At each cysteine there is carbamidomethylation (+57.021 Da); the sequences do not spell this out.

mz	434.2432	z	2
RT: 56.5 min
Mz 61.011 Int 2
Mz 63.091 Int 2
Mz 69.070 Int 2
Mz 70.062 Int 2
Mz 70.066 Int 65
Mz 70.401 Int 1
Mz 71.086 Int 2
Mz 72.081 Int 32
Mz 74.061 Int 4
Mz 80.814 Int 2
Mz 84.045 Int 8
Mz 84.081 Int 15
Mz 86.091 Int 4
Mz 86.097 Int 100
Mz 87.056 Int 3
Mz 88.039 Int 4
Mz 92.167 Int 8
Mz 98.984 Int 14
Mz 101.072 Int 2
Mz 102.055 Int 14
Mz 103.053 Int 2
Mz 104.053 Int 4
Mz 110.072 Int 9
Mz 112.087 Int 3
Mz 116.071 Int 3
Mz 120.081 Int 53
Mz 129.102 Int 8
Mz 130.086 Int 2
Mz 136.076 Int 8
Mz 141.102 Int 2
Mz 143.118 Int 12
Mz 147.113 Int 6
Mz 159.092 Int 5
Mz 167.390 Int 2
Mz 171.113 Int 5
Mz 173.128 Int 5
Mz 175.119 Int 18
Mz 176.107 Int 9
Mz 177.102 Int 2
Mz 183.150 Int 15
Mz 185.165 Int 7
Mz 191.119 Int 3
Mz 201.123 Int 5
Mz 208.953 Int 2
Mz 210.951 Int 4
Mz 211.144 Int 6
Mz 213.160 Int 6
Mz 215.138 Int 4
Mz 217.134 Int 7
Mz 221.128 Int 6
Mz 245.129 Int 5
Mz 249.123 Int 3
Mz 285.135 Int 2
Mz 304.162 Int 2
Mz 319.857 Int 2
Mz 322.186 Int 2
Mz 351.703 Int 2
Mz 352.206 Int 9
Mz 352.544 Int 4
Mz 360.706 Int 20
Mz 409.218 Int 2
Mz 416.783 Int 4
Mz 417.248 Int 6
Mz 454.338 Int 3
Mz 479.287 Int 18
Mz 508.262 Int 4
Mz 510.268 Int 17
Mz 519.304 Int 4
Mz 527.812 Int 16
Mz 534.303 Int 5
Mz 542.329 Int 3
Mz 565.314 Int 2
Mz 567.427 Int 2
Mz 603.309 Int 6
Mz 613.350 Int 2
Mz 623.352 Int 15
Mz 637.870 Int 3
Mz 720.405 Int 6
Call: FPLTSFR
Confidence in the match: very strong
Close rivals: n/a
Mods: none; Formula: C42H62N10O10; Error: +7.8 ppm; Explained intensity: 51%; Backbone bonds with an ion: 6 of 6; Protein match: Cannabinoid receptor 1 (Cnr1, P47746); Protein positions: 48-54; Measured neutral mass: 866.472 Da; Order taken from the database: none
Marked peaks: immonium P at 70.066 | immonium T at 74.061 | immonium L/I at 86.097 | immonium R-NH3 at 112.087 | immonium F at 120.081 | y1 at 175.119 | int PL-CO at 183.150 | int PL at 211.144 | int LT at 215.138 | a2 at 217.134 | b2 at 245.129 | y2 at 322.186 | y6-H2O++ at 351.703 | y6++ at 360.706 | y3 at 409.218 | y4 at 510.268 | y5 at 623.352 | y6 at 720.405

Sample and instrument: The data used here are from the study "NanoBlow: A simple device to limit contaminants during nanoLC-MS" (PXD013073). Material from Mus musculus was analysed. Sample details: material: brain tryptic digest; dose: 100 ng peptide injected. Protease used: trypsin. Spectra were acquired by HCD fragmentation; the instrument was Q Exactive.